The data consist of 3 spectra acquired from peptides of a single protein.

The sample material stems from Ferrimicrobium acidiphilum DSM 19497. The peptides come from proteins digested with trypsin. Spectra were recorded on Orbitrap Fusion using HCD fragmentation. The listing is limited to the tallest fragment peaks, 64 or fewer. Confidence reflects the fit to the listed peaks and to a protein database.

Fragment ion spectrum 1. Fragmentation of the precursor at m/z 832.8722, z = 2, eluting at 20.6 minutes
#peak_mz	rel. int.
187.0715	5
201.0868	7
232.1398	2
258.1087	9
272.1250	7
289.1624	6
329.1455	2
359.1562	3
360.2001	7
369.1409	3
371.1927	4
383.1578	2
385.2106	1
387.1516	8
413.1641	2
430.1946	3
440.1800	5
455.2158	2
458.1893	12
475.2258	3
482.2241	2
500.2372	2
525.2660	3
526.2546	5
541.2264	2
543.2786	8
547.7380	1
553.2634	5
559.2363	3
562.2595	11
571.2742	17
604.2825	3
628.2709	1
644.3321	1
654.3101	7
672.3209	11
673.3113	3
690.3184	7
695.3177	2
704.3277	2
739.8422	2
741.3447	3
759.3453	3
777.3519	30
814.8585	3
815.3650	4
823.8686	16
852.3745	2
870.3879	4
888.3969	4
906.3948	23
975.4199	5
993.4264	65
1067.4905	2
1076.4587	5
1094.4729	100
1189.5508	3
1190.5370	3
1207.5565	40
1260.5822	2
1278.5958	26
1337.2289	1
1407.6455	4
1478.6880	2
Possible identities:
#1 GEAEALTSESQSDAGGR (0.99)
Peak annotations: b2 at 187.07 | internal EA at 201.09 | y2 at 232.14 | b3 at 258.11 | internal AEA at 272.13 | y3 at 289.16 | a4 at 359.16 | y4 at 360.20 | b4-18 at 369.14 | internal AEAL at 385.21 | b4 at 387.15 | a5 at 430.19 | b5-18 at 440.18 | b5 at 458.19 | y5 at 475.23 | a6 at 543.28 | y11(2+) at 547.74 | b6-18 at 553.26 | y6 at 562.26 | b6 at 571.27 | y12(2+) at 604.28 | b7-18 at 654.31 | b7 at 672.32 | y7 at 690.32 | y14-18(2+) at 695.32 | y14(2+) at 704.33 | y15(2+) at 739.84 | b8-18 at 741.34 | y8 at 777.35 | p-18(2+) at 823.87 | b9-18 at 870.39 | b9 at 888.40 | y9 at 906.39 | b10 at 975.42 | y10 at 993.43 | y11-18 at 1076.46 | y11 at 1094.47 | y12-18 at 1189.55 | y12 at 1207.56 | y13-18 at 1260.58 | y13 at 1278.60 | y14 at 1407.65 | y15 at 1478.69

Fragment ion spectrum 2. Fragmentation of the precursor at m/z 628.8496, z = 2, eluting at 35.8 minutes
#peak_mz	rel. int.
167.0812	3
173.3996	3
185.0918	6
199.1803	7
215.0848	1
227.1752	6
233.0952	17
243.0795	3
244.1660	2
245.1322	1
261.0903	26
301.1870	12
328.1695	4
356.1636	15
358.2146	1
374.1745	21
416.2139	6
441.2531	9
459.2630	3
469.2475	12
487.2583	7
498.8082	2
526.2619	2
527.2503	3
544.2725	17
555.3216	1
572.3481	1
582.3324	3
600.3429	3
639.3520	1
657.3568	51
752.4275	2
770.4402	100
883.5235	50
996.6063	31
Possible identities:
#1 EMLILLQDGPK (0.99)
Peak annotations: internal LI-28 at 199.18 | internal LI at 227.18 | a2 at 233.10 | b2-18 at 243.08 | y2 at 244.17 | internal ML at 245.13 | b2 at 261.09 | y3 at 301.19 | b3-18 at 356.16 | internal MLI at 358.21 | b3 at 374.17 | y4 at 416.21 | a4 at 459.26 | b4-18 at 469.25 | b4 at 487.26 | y9(2+) at 498.81 | y5-18 at 526.26 | y5-17 at 527.25 | y5 at 544.27 | y10-18(2+) at 555.32 | a5 at 572.35 | b5-18 at 582.33 | b5 at 600.34 | y6-18 at 639.35 | y6 at 657.36 | y7-18 at 752.43 | y7 at 770.44 | y8 at 883.52 | y9 at 996.61

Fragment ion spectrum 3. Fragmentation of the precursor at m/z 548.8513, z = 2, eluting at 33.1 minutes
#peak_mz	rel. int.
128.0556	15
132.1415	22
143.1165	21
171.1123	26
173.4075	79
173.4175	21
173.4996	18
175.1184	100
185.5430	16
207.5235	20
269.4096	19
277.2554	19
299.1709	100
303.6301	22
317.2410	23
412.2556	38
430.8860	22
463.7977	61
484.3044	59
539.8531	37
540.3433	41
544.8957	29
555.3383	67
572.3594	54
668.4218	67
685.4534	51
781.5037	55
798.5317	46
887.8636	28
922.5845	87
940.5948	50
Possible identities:
#1 GLQLLAGLRR (0.99)
Peak annotations: a2 at 143.12 | b2 at 171.11 | y1 at 175.12 | b3 at 299.17 | b4 at 412.26 | y8(2+) at 463.80 | y4-17 at 484.30 | p-17(2+) at 540.34 | y5-17 at 555.34 | y5 at 572.36 | y6-17 at 668.42 | y6 at 685.45 | y7-17 at 781.50 | y7 at 798.53 | b9 at 922.58

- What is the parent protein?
  Transcriptional regulator YqjI (yqjI, A0A0D8FT50).

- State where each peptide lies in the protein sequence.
  EMLILLQDGPK (56-66), GEAEALTSESQSDAGGR (122-138), GLQLLAGLRR (168-177).

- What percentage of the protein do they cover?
  38 of 192 residues covered (20%).